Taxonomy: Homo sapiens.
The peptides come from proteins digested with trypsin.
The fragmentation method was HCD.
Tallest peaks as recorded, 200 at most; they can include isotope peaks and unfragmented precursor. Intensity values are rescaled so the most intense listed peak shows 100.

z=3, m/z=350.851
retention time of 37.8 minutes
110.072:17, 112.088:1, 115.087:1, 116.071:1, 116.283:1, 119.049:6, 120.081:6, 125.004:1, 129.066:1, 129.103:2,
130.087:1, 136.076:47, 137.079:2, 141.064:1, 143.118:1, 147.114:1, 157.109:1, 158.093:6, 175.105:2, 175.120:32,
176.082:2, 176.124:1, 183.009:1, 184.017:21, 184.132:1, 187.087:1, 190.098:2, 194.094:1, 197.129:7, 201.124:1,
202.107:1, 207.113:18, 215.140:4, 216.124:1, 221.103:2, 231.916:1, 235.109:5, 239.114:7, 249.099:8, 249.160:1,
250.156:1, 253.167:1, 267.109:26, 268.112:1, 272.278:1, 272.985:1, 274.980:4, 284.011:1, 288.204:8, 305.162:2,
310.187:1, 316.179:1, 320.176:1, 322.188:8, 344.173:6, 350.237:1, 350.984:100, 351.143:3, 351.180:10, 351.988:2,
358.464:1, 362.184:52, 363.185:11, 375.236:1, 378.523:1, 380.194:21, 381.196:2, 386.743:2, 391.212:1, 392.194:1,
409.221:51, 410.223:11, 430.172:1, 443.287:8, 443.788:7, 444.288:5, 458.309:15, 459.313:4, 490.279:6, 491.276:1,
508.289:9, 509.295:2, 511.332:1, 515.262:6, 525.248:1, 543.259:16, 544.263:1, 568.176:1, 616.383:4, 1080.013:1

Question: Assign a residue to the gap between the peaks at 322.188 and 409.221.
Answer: Taking the difference yields 87.033, in agreement with serine (S), residue mass 87.032.

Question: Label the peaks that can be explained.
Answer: 175.120 (y1 +R), 322.188 (y2 +F), 409.221 (y3 +S), 508.289 (y4 +V), 267.109 (b2 +HE), 380.194 (b3 +L), 543.259 (b4 +Y), 157.109 (y1-18), 158.093 (y1-17), 305.162 (y2-17), 391.212 (y3-18), 392.194 (y3-17), 490.279 (y4-18), 249.099 (b2-18), 362.184 (b3-18), 525.248 (b4-18), 239.114 (a2), 515.262 (a4), 207.113 (int(SF-28)), 235.109 (int(SF)), 110.072 (imm. H), 112.088 (imm. R-17), 120.081 (imm. F), 136.076 (imm. Y), 137.079 (imm. Y iso1), 176.124 (y1 iso1), 268.112 (b2 iso1), 363.185 (b3-18 iso1), 381.196 (b3 iso1), 410.223 (y3 iso1), 509.295 (y4 iso1), 544.263 (b4 iso1)

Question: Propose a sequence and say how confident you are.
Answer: HELYVSFR
Confidence in the match: 99%

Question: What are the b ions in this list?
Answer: b2, b3 and b4.

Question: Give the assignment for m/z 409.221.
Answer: The annotation at m/z 409.221 is y3, which stands for the last 3 residues (SFR), charge 1+.